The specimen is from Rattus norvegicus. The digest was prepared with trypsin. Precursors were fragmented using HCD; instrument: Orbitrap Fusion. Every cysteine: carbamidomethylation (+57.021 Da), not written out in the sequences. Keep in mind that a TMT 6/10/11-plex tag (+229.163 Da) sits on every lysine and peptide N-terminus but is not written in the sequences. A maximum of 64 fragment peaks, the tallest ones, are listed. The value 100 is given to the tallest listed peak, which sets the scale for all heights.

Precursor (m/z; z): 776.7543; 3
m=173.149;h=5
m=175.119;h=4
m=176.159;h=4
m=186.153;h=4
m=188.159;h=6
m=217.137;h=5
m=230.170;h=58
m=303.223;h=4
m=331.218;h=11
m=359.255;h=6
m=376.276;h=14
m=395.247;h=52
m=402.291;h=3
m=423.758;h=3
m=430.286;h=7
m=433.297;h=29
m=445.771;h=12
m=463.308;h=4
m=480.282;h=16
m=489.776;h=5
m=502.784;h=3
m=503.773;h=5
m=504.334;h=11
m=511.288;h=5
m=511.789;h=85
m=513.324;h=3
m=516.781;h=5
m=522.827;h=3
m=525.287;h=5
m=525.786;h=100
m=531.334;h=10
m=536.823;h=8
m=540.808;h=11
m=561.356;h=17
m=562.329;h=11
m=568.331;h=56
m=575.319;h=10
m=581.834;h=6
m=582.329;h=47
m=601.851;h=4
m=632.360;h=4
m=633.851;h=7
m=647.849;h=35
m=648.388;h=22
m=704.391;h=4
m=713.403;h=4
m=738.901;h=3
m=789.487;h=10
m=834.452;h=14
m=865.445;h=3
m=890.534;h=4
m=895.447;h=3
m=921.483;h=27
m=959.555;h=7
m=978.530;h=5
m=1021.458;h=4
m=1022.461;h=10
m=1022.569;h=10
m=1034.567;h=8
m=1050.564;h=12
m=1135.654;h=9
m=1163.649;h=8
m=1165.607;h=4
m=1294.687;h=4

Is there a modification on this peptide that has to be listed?
Modifications to report: none.

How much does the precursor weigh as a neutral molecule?
Computed: 2327.241 Da. Method: (m/z − 1.00728) × 3.

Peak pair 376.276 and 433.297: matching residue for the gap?
gap=57.021; residue=glycine (G); residue mass=57.021

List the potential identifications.
SKDTCIMISGESGAGK
Match confidence: 99%

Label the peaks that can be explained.
230.170 intact tag, 376.276 y1, 395.247 b3++, 433.297 y2, 445.771 b4++, 504.334 y3, 516.781 b5-H2O++, 525.786 b5++, 561.356 y4, 582.329 b6++, 647.849 b7++, 648.388 y5, 704.391 b8++, 738.901 b9-H2O++, 789.487 b3, 834.452 y7, 890.534 b4, 921.483 y8, 1022.569 a5, 1034.567 y9, 1050.564 b5, 1135.654 a6, 1163.649 b6, 1165.607 y10, 1294.687 b7

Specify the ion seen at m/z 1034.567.
The peak at m/z 1034.567 comes from y9, that is, the last 9 residues (ISGESGAGK), charge 1+.